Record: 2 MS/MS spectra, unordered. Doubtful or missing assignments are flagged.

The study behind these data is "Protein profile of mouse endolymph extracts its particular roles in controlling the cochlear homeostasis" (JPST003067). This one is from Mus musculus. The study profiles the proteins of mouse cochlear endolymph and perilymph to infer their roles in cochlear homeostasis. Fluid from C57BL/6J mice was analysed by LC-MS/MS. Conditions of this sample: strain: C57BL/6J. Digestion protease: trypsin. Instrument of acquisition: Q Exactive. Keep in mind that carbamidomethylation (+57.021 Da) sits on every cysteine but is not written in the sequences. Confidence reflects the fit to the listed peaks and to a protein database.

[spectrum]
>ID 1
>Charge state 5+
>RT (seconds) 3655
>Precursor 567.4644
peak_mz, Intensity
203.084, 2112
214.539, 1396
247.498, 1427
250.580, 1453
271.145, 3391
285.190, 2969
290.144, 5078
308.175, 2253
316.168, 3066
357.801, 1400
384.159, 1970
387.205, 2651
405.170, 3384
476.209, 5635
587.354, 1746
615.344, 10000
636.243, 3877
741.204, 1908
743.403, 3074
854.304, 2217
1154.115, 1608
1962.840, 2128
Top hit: LATDLTKVNKECCHGDLLECADDR [60%]
Peak identities:
290.144 → y2
405.170 → y3
476.209 → y4
615.344 → b6
636.243 → y5

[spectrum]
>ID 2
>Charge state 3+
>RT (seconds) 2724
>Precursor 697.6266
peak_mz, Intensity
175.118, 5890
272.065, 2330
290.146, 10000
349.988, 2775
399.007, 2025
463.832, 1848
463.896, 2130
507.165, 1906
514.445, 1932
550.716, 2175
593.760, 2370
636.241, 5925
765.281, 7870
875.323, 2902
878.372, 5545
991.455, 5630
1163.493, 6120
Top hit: VNKECCHGDLLECADDR [99%]
Peak identities:
175.118 → y1
290.146 → y2
550.716 → b9^2
636.241 → y5
765.281 → y6
875.323 → y14^2
878.372 → y7
991.455 → y8
1163.493 → y10